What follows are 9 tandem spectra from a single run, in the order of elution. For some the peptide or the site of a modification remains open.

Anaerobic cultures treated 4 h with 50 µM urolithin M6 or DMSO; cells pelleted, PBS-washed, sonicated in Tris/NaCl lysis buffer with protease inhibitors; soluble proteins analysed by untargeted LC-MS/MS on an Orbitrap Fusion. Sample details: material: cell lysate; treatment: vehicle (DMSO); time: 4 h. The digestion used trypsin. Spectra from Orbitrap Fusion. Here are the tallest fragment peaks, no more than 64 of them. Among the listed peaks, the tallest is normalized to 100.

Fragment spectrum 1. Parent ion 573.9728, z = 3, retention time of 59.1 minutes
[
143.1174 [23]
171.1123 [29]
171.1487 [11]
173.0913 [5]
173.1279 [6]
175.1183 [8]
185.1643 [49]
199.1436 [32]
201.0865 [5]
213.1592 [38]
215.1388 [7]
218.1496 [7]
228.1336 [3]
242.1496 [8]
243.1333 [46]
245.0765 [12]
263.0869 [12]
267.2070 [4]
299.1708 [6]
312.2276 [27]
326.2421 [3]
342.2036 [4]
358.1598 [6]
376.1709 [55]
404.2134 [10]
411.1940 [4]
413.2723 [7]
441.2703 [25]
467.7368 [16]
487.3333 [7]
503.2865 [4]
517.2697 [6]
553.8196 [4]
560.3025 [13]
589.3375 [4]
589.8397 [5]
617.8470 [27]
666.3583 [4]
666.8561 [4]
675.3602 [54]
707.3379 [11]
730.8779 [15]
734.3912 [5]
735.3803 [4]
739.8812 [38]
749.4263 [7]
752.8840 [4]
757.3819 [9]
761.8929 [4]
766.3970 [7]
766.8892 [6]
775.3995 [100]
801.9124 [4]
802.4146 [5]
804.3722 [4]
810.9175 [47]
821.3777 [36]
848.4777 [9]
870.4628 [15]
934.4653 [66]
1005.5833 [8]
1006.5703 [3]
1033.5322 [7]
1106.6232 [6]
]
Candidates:
1. VAAEN(deam)GATAGKFDLAKR | 0.99
Precursor mass error: +0.8 ppm | Share of listed intensity explained: 44% | Backbone bonds with an ion: 11 of 16 | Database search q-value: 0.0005 | Order not shown by the fragments: A9-K11, F12-D13, L14-K16
Assignments:
[
143.1174 [23] a2
171.1123 [29] b2
171.1487 [11] unknown
173.0913 [5] internal AT
173.1279 [6] unknown
175.1183 [8] y1
185.1643 [49] unknown
199.1436 [32] unknown
201.0865 [5] internal AE
213.1592 [38] unknown
215.1388 [7] unknown
218.1496 [7] unknown
228.1336 [3] unknown
242.1496 [8] b3
243.1333 [46] unknown
245.0765 [12] internal EN(deam)
263.0869 [12] unknown
267.2070 [4] unknown
299.1708 [6] unknown
312.2276 [27] unknown
326.2421 [3] unknown
342.2036 [4] unknown
358.1598 [6] unknown
376.1709 [55] unknown
404.2134 [10] unknown
411.1940 [4] unknown
413.2723 [7] unknown
441.2703 [25] unknown
467.7368 [16] unknown
487.3333 [7] y4
503.2865 [4] unknown
517.2697 [6] y15^3
553.8196 [4] y10^2
560.3025 [13] unknown
589.3375 [4] y11^2
589.8397 [5] y11^2 iso1
617.8470 [27] y12^2
666.3583 [4] y13-H2O^2
666.8561 [4] y13-H2O^2 iso1
675.3602 [54] y13^2
707.3379 [11] unknown
730.8779 [15] y14-H2O^2
734.3912 [5] unknown
735.3803 [4] unknown
739.8812 [38] y14^2
749.4263 [7] y6
752.8840 [4] unknown
757.3819 [9] unknown
761.8929 [4] unknown
766.3970 [7] y15-H2O^2
766.8892 [6] y15-NH3^2
775.3995 [100] y15^2
801.9124 [4] y16-H2O^2
802.4146 [5] y16-H2O^2 iso1
804.3722 [4] unknown
810.9175 [47] y16^2
821.3777 [36] unknown
848.4777 [9] unknown
870.4628 [15] unknown
934.4653 [66] unknown
1005.5833 [8] y9
1006.5703 [3] unknown
1033.5322 [7] unknown
1106.6232 [6] y10
]

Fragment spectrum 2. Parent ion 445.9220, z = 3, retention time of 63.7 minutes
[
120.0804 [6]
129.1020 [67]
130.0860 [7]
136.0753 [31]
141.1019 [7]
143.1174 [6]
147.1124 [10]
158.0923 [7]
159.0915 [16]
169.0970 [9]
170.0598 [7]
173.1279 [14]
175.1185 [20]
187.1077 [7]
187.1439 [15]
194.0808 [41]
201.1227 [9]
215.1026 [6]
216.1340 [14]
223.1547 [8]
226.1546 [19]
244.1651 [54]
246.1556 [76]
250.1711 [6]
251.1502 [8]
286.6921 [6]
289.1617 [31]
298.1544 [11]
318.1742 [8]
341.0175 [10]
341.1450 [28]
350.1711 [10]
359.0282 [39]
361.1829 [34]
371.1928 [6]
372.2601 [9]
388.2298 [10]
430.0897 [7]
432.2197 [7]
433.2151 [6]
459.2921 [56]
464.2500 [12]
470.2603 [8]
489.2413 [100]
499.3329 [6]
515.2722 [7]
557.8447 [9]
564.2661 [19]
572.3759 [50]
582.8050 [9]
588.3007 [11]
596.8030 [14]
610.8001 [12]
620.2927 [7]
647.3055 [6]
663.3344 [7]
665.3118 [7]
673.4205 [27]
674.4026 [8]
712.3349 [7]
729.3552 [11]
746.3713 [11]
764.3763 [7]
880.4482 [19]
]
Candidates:
1. YK(cm)VDVTLSKPK | 0.65
Assignments:
[
120.0804 [6] unknown
129.1020 [67] y1-H2O
130.0860 [7] y1-NH3
136.0753 [31] immonium Y
141.1019 [7] unknown
143.1174 [6] unknown
147.1124 [10] y1
158.0923 [7] unknown
159.0915 [16] unknown
169.0970 [9] unknown
170.0598 [7] unknown
173.1279 [14] unknown
175.1185 [20] unknown
187.1077 [7] unknown
187.1439 [15] unknown
194.0808 [41] unknown
201.1227 [9] unknown
215.1026 [6] unknown
216.1340 [14] unknown
223.1547 [8] unknown
226.1546 [19] y2-H2O
244.1651 [54] y2
246.1556 [76] unknown
250.1711 [6] unknown
251.1502 [8] unknown
286.6921 [6] y5^2
289.1617 [31] unknown
298.1544 [11] unknown
318.1742 [8] unknown
341.0175 [10] unknown
341.1450 [28] unknown
350.1711 [10] b2
359.0282 [39] unknown
361.1829 [34] unknown
371.1928 [6] unknown
372.2601 [9] y3
388.2298 [10] unknown
430.0897 [7] unknown
432.2197 [7] unknown
433.2151 [6] unknown
459.2921 [56] y4
464.2500 [12] unknown
470.2603 [8] unknown
489.2413 [100] unknown
499.3329 [6] unknown
515.2722 [7] unknown
557.8447 [9] unknown
564.2661 [19] b4
572.3759 [50] y5
582.8050 [9] unknown
588.3007 [11] unknown
596.8030 [14] unknown
610.8001 [12] unknown
620.2927 [7] unknown
647.3055 [6] unknown
663.3344 [7] b5
665.3118 [7] unknown
673.4205 [27] y6
674.4026 [8] unknown
712.3349 [7] unknown
729.3552 [11] unknown
746.3713 [11] b6-H2O
764.3763 [7] b6
880.4482 [19] unknown
]

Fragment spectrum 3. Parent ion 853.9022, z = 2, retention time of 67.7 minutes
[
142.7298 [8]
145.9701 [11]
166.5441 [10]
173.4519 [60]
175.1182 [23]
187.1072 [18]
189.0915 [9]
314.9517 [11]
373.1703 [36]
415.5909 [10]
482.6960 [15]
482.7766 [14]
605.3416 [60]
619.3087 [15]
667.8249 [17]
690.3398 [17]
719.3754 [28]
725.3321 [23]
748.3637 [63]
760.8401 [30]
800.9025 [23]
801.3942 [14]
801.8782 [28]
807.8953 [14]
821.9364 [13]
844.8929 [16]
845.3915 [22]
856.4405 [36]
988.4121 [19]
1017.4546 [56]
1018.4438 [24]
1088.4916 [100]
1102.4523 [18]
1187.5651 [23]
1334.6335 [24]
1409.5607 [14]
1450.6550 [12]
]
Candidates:
1. K[+58.0055]ADFVAC[+58.0055]HNPAYVR | 0.40
Assignments:
[
142.7298 [8] unknown
145.9701 [11] unknown
166.5441 [10] unknown
173.4519 [60] unknown
175.1182 [23] y1
187.1072 [18] unknown
189.0915 [9] unknown
314.9517 [11] unknown
373.1703 [36] b3
415.5909 [10] unknown
482.6960 [15] unknown
482.7766 [14] unknown
605.3416 [60] y5
619.3087 [15] b5
667.8249 [17] y11^2
690.3398 [17] b6
719.3754 [28] y6
725.3321 [23] y12^2
748.3637 [63] unknown
760.8401 [30] y13^2
800.9025 [23] unknown
801.3942 [14] unknown
801.8782 [28] unknown
807.8953 [14] unknown
821.9364 [13] unknown
844.8929 [16] prec-H2O^2
845.3915 [22] prec-NH3^2
856.4405 [36] y7
988.4121 [19] b8
1017.4546 [56] y8
1018.4438 [24] unknown
1088.4916 [100] y9
1102.4523 [18] b9
1187.5651 [23] y10
1334.6335 [24] y11
1409.5607 [14] unknown
1450.6550 [12] unknown
]

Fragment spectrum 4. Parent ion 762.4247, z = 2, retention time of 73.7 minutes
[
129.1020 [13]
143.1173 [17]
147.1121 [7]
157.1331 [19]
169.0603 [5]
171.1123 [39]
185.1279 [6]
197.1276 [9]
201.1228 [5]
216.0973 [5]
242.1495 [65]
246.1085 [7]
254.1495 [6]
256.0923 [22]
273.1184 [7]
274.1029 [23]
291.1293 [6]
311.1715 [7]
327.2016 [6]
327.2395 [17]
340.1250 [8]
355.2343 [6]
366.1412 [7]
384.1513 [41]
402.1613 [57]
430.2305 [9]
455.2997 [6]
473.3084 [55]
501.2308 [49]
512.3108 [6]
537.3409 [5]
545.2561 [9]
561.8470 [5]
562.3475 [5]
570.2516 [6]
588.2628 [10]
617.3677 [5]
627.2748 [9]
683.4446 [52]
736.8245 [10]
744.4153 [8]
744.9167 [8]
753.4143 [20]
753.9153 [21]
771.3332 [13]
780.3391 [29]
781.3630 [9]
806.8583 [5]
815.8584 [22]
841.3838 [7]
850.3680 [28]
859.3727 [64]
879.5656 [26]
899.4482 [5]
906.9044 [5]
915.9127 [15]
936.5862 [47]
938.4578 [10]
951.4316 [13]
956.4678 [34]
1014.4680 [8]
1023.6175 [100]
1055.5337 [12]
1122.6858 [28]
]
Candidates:
1. (fo)-TGSQVSGPVPLPTKK | 0.85
Precursor mass error: -0.4 ppm | Share of listed intensity explained: 57% | Backbone bonds with an ion: 9 of 14 | Order not shown by the fragments: T1-S3, P8-V9, P12-K14
Assignments:
[
129.1020 [13] y1-H2O
143.1173 [17] unknown
147.1121 [7] y1
157.1331 [19] unknown
169.0603 [5] b2-H2O
171.1123 [39] unknown
185.1279 [6] unknown
197.1276 [9] internal PV
201.1228 [5] unknown
216.0973 [5] internal SQ
242.1495 [65] unknown
246.1085 [7] a3
254.1495 [6] internal GPV
256.0923 [22] b3-H2O
273.1184 [7] internal GSQ
274.1029 [23] b3
291.1293 [6] unknown
311.1715 [7] unknown
327.2016 [6] internal PTK
327.2395 [17] unknown
340.1250 [8] unknown
355.2343 [6] unknown
366.1412 [7] unknown
384.1513 [41] b4-H2O
402.1613 [57] b4
430.2305 [9] unknown
455.2997 [6] y4-H2O
473.3084 [55] y4
501.2308 [49] b5
512.3108 [6] y10^2
537.3409 [5] internal PLPTK
545.2561 [9] unknown
561.8470 [5] y11^2
562.3475 [5] y11^2 iso1
570.2516 [6] b6-H2O
588.2628 [10] b6
617.3677 [5] y12-NH3^2
627.2748 [9] b7-H2O
683.4446 [52] y6
736.8245 [10] unknown
744.4153 [8] unknown
744.9167 [8] unknown
753.4143 [20] prec-H2O^2
753.9153 [21] prec-NH3^2
771.3332 [13] unknown
780.3391 [29] unknown
781.3630 [9] unknown
806.8583 [5] unknown
815.8584 [22] unknown
841.3838 [7] unknown
850.3680 [28] unknown
859.3727 [64] unknown
879.5656 [26] y8
899.4482 [5] unknown
906.9044 [5] unknown
915.9127 [15] unknown
936.5862 [47] y9
938.4578 [10] b10
951.4316 [13] unknown
956.4678 [34] unknown
1014.4680 [8] unknown
1023.6175 [100] y10
1055.5337 [12] unknown
1122.6858 [28] y11
]

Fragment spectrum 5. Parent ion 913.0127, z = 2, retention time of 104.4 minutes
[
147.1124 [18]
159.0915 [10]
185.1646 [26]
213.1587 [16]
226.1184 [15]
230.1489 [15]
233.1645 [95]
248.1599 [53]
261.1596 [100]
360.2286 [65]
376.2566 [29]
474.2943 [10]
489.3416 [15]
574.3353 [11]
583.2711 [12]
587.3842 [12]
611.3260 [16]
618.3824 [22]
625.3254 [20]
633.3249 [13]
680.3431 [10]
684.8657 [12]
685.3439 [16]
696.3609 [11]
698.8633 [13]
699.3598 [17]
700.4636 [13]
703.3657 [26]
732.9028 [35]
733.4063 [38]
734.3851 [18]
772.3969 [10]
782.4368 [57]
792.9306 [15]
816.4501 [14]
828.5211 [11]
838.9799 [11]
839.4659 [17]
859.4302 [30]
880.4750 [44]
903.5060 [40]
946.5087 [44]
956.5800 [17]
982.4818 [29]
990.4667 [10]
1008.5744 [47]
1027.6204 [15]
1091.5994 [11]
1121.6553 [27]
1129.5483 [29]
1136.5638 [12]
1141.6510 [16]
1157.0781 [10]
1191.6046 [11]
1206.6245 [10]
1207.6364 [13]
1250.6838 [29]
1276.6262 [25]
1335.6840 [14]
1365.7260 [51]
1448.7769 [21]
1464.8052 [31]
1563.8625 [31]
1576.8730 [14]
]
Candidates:
1. FIVVDELKFDEIKTK isolated at M+1 | 0.99
Share of listed intensity explained: 68% | Backbone bonds with an ion: 14 of 14 | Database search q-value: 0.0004 | Order not shown by the fragments: none
Assignments:
[
147.1124 [18] y1
159.0915 [10] unknown
185.1646 [26] internal IV-CO
213.1587 [16] internal IV
226.1184 [15] unknown
230.1489 [15] y2-H2O
233.1645 [95] a2
248.1599 [53] y2
261.1596 [100] b2
360.2286 [65] b3
376.2566 [29] y3
474.2943 [10] unknown
489.3416 [15] y4
574.3353 [11] unknown
583.2711 [12] unknown
587.3842 [12] unknown
611.3260 [16] unknown
618.3824 [22] y5
625.3254 [20] unknown
633.3249 [13] unknown
680.3431 [10] unknown
684.8657 [12] unknown
685.3439 [16] b6-H2O
696.3609 [11] unknown
698.8633 [13] unknown
699.3598 [17] unknown
700.4636 [13] unknown
703.3657 [26] b6
732.9028 [35] y12^2
733.4063 [38] y6
734.3851 [18] unknown
772.3969 [10] unknown
782.4368 [57] y13^2
792.9306 [15] unknown
816.4501 [14] b7
828.5211 [11] unknown
838.9799 [11] y14^2
839.4659 [17] b14^2
859.4302 [30] unknown
880.4750 [44] y7
903.5060 [40] prec-H2O^2
946.5087 [44] unknown
956.5800 [17] unknown
982.4818 [29] unknown
990.4667 [10] unknown
1008.5744 [47] y8
1027.6204 [15] unknown
1091.5994 [11] b9
1121.6553 [27] y9
1129.5483 [29] unknown
1136.5638 [12] unknown
1141.6510 [16] unknown
1157.0781 [10] unknown
1191.6046 [11] unknown
1206.6245 [10] b10
1207.6364 [13] b10 iso1
1250.6838 [29] y10
1276.6262 [25] unknown
1335.6840 [14] b11
1365.7260 [51] y11
1448.7769 [21] b12
1464.8052 [31] y12
1563.8625 [31] y13
1576.8730 [14] b13
]

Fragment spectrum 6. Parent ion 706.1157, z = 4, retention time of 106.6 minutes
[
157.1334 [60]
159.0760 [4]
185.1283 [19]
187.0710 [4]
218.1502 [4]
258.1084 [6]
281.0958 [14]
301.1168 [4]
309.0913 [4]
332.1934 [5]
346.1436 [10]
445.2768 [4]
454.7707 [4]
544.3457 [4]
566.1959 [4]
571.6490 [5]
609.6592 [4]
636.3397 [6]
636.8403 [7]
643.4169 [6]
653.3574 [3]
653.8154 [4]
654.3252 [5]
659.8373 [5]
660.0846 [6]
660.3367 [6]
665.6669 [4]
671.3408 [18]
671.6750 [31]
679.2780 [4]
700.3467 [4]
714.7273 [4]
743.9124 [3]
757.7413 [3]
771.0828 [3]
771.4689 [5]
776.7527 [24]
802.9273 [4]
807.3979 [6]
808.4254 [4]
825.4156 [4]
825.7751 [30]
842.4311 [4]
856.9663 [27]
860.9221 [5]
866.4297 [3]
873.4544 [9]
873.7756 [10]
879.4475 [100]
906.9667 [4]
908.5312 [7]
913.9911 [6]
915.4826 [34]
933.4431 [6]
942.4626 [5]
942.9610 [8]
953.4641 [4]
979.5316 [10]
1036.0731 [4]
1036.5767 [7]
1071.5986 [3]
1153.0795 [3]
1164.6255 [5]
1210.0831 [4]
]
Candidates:
1. AIC[+58.0055]FGEALKPEFKEYQHQVVLNAK isolated at M+1 | 0.90
Assignments:
[
157.1334 [60] a2
159.0760 [4] internal GE-CO
185.1283 [19] b2
187.0710 [4] internal GE
218.1502 [4] y2
258.1084 [6] internal GEA
281.0958 [14] internal C[+58.0055]F-CO
301.1168 [4] unknown
309.0913 [4] internal C[+58.0055]F
332.1934 [5] y3
346.1436 [10] b3
445.2768 [4] y4
454.7707 [4] y8^2
544.3457 [4] y5
566.1959 [4] unknown
571.6490 [5] unknown
609.6592 [4] unknown
636.3397 [6] unknown
636.8403 [7] unknown
643.4169 [6] y6
653.3574 [3] y16^3
653.8154 [4] unknown
654.3252 [5] unknown
659.8373 [5] y22^4
660.0846 [6] y22^4 iso1
660.3367 [6] y22^4 iso2
665.6669 [4] unknown
671.3408 [18] unknown
671.6750 [31] unknown
679.2780 [4] b6
700.3467 [4] unknown
714.7273 [4] y18^3
743.9124 [3] unknown
757.7413 [3] y19^3
771.0828 [3] unknown
771.4689 [5] y7
776.7527 [24] y20^3
802.9273 [4] unknown
807.3979 [6] unknown
808.4254 [4] unknown
825.4156 [4] unknown
825.7751 [30] y21^3
842.4311 [4] unknown
856.9663 [27] unknown
860.9221 [5] unknown
866.4297 [3] unknown
873.4544 [9] unknown
873.7756 [10] unknown
879.4475 [100] y22^3
906.9667 [4] y15-NH3^2
908.5312 [7] y8
913.9911 [6] unknown
915.4826 [34] y15^2
933.4431 [6] unknown
942.4626 [5] unknown
942.9610 [8] unknown
953.4641 [4] unknown
979.5316 [10] y16^2
1036.0731 [4] y17^2
1036.5767 [7] y17^2 iso1
1071.5986 [3] y18^2
1153.0795 [3] unknown
1164.6255 [5] y20^2
1210.0831 [4] unknown
]

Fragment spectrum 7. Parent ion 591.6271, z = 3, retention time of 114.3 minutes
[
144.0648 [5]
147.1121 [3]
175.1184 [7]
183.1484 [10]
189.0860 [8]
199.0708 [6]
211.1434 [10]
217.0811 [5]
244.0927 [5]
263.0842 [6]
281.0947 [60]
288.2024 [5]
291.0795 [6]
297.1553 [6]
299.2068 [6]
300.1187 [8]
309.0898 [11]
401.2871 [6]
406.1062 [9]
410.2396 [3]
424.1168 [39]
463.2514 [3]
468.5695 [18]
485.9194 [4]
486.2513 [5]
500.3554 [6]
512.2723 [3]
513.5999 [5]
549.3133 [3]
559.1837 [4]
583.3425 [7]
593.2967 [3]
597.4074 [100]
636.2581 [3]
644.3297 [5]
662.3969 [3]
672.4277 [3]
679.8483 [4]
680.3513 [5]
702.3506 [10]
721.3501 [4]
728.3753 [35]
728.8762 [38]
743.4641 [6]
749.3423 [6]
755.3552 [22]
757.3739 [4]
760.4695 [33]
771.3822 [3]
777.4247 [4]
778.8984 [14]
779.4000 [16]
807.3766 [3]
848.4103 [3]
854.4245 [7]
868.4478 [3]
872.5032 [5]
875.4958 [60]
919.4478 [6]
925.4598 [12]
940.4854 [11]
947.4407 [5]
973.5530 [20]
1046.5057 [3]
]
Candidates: no peptide assigned

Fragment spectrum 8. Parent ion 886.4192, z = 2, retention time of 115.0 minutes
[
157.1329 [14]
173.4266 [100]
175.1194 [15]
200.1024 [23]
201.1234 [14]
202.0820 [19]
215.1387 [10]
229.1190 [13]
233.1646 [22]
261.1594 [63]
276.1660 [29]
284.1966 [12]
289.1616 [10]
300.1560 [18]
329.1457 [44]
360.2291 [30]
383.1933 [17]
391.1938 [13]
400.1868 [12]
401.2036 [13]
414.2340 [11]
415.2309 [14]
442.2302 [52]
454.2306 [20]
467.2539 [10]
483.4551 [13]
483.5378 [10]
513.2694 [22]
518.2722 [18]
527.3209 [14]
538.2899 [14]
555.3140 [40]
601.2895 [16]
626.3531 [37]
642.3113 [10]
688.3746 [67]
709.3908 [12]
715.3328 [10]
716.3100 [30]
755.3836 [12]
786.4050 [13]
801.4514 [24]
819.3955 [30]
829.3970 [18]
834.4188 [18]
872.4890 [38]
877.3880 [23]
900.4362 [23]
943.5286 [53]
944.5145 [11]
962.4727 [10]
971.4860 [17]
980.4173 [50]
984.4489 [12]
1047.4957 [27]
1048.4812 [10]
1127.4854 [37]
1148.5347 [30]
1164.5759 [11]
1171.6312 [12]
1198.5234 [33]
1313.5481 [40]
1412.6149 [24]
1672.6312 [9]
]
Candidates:
1. LFVVDAFC[+58.0055]GANK[+58.0055]DTR | 0.35
Assignments:
[
157.1329 [14] unknown
173.4266 [100] unknown
175.1194 [15] y1
200.1024 [23] unknown
201.1234 [14] unknown
202.0820 [19] unknown
215.1387 [10] unknown
229.1190 [13] unknown
233.1646 [22] a2
261.1594 [63] b2
276.1660 [29] y2
284.1966 [12] unknown
289.1616 [10] unknown
300.1560 [18] unknown
329.1457 [44] unknown
360.2291 [30] b3
383.1933 [17] unknown
391.1938 [13] y3
400.1868 [12] unknown
401.2036 [13] y7-H2O^2
414.2340 [11] unknown
415.2309 [14] unknown
442.2302 [52] unknown
454.2306 [20] unknown
467.2539 [10] unknown
483.4551 [13] unknown
483.5378 [10] unknown
513.2694 [22] unknown
518.2722 [18] unknown
527.3209 [14] unknown
538.2899 [14] unknown
555.3140 [40] unknown
601.2895 [16] unknown
626.3531 [37] unknown
642.3113 [10] unknown
688.3746 [67] unknown
709.3908 [12] unknown
715.3328 [10] unknown
716.3100 [30] unknown
755.3836 [12] unknown
786.4050 [13] unknown
801.4514 [24] unknown
819.3955 [30] y7
829.3970 [18] unknown
834.4188 [18] unknown
872.4890 [38] unknown
877.3880 [23] unknown
900.4362 [23] unknown
943.5286 [53] unknown
944.5145 [11] unknown
962.4727 [10] unknown
971.4860 [17] unknown
980.4173 [50] y8
984.4489 [12] unknown
1047.4957 [27] unknown
1048.4812 [10] unknown
1127.4854 [37] y9
1148.5347 [30] unknown
1164.5759 [11] unknown
1171.6312 [12] unknown
1198.5234 [33] y10
1313.5481 [40] y11
1412.6149 [24] y12
1672.6312 [9] unknown
]

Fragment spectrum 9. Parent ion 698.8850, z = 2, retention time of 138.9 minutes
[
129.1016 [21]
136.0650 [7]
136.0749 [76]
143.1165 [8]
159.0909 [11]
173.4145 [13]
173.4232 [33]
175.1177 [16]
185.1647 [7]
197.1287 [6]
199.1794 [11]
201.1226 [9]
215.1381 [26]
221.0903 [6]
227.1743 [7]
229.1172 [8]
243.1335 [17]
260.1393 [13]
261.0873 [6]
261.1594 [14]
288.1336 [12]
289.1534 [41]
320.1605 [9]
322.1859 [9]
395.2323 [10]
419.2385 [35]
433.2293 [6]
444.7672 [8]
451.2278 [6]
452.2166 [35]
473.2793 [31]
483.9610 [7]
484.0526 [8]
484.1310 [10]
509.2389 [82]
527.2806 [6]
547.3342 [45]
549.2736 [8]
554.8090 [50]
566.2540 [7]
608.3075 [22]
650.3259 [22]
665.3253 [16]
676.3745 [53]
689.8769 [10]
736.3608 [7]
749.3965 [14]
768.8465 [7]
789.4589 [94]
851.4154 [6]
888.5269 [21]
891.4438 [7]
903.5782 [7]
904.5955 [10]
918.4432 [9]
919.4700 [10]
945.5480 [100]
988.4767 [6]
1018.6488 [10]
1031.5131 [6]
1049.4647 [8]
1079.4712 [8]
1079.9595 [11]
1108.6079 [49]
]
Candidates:
1. (fo)-FIYGVLEKPFR | 0.90
Precursor mass error: +0.3 ppm | Share of listed intensity explained: 69% | Backbone bonds with an ion: 9 of 10 | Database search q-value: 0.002 | Order not shown by the fragments: F1-I2
Assignments:
[
129.1016 [21] unknown
136.0650 [7] unknown
136.0749 [76] immonium Y
143.1165 [8] unknown
159.0909 [11] unknown
173.4145 [13] unknown
173.4232 [33] unknown
175.1177 [16] y1
185.1647 [7] unknown
197.1287 [6] unknown
199.1794 [11] unknown
201.1226 [9] unknown
215.1381 [26] internal LE-CO
221.0903 [6] internal YG
227.1743 [7] unknown
229.1172 [8] unknown
243.1335 [17] internal LE
260.1393 [13] unknown
261.0873 [6] unknown
261.1594 [14] a2
288.1336 [12] unknown
289.1534 [41] b2
320.1605 [9] internal YGV
322.1859 [9] y2
395.2323 [10] y6^2
419.2385 [35] y3
433.2293 [6] unknown
444.7672 [8] y7^2
451.2278 [6] unknown
452.2166 [35] b3
473.2793 [31] y8^2
483.9610 [7] unknown
484.0526 [8] unknown
484.1310 [10] unknown
509.2389 [82] b4
527.2806 [6] unknown
547.3342 [45] y4
549.2736 [8] unknown
554.8090 [50] y9^2
566.2540 [7] unknown
608.3075 [22] b5
650.3259 [22] unknown
665.3253 [16] unknown
676.3745 [53] y5
689.8769 [10] prec-H2O^2
736.3608 [7] unknown
749.3965 [14] unknown
768.8465 [7] unknown
789.4589 [94] y6
851.4154 [6] unknown
888.5269 [21] y7
891.4438 [7] unknown
903.5782 [7] unknown
904.5955 [10] unknown
918.4432 [9] unknown
919.4700 [10] unknown
945.5480 [100] y8
988.4767 [6] unknown
1018.6488 [10] unknown
1031.5131 [6] unknown
1049.4647 [8] unknown
1079.4712 [8] unknown
1079.9595 [11] unknown
1108.6079 [49] y9
]